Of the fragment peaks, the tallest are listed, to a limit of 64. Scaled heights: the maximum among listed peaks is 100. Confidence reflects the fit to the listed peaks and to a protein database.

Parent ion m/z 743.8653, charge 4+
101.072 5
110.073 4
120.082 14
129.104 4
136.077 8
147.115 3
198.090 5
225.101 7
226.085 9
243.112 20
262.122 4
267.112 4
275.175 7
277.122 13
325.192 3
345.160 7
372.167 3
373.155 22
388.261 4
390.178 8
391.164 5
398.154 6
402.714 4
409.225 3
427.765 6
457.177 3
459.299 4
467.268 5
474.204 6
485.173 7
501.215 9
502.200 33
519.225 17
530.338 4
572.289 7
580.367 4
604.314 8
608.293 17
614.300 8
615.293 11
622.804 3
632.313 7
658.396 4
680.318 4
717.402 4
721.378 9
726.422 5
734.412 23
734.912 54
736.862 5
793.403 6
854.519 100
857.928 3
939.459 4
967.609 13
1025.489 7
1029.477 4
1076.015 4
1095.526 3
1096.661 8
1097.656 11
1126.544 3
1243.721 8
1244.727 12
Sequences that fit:
1. HEMPIITTGDYELLDSKDDQVYAYR: almost certain
Calculated mass: 2971.3910 Da; Precursor mass error: +13.8 ppm; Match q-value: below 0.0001; Measured neutral mass: 2971.432 Da; Order not shown by the fragments: H1-E2, P4-I5, G9-D10, S16-K17, D18-V21, A23-R25
Peak annotations: 409.23 y3, 572.29 y4, 1029.48 y8, 622.80 y10^2, 680.32 y11^2, 736.86 y12^2, 793.40 y13^2, 857.93 y14^2, 939.46 y15^2, 1025.49 y17^2, 1076.02 y18^2, 1126.54 y19^2, 267.11 b2, 398.15 b3, 608.29 b5, 721.38 b6, 1095.53 b10, 402.71 b7-H2O^2, 101.07 immonium Q, 110.07 immonium H, 136.08 immonium Y
Probably mixed in: QNFEIPVQAAIGAK (2+), giving 147.12 y1, 243.11 b2, 275.18 y3, 388.26 y4, 459.30 y5, 519.23 b4, 530.34 y6, 632.31 b5, 658.40 y7, 854.52 y9, 967.61 y10, 1243.72 y12

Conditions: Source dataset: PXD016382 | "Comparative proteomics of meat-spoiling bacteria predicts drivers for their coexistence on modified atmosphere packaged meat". Experimental condition: material: bacterial cells; medium: meat simulation medium; time: exponential growth phase. Enzymatic digestion was performed using trypsin. MS2 spectra: HCD, acquired on Q Exactive HF-X.